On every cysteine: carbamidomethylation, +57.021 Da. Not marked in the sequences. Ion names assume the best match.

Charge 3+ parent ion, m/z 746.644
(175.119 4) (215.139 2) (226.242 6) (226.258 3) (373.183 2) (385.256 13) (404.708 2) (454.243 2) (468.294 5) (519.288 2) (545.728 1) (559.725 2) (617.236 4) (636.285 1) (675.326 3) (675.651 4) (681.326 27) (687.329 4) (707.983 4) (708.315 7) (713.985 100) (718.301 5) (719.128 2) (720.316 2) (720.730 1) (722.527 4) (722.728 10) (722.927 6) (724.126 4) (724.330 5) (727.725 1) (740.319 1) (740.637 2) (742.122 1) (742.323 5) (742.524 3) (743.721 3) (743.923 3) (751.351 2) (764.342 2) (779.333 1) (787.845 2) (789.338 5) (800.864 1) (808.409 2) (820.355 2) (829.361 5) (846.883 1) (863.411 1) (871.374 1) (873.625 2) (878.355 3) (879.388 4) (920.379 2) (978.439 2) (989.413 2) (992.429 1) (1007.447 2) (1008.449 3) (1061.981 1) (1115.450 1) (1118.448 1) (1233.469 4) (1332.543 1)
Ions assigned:
175.119 → y1
385.256 → y3
808.409 → y6
404.708 → y6 2+
454.243 → y7 2+
373.183 → b3
718.301 → b6
789.338 → b7
920.379 → b8
468.294 → y4-H3PO4
992.429 → y17-H3PO4 2+
1118.448 → b10-H3PO4
559.725 → b10-H3PO4 2+
1233.469 → b11-H3PO4
617.236 → b11-H3PO4 2+
1332.543 → b12-H3PO4
787.845 → b14-H3PO4 2+
878.355 → b15-H3PO4 2+
713.985 → parent-H3PO4 3+
740.637 → parent-H2O 3+
Proposed sequence: RTDESEAMS[Phospho]EDVNKT[Phospho]PLR
P(correct): 99%
Competing matches: none found
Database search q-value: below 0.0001

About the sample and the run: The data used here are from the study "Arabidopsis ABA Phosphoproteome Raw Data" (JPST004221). Organism: Arabidopsis thaliana. The study tracks how the Arabidopsis phosphoproteome responds to abscisic acid over time in shoots and roots. Two-week-old wild-type Col-0 seedlings were treated with 50 µM ABA for 0, 15, 30 and 90 min, with three independent biological replicates per condition. The sample: strain: Col-0; genotype: wild type; material: shoot; treatment: abscisic acid (ABA); dose: 50 µM; time: 90 min; extract: phosphopeptide enrichment (HAMMOC). Digested with trypsin. The mass spectrometer used was Q Exactive, with HCD as the fragmentation method.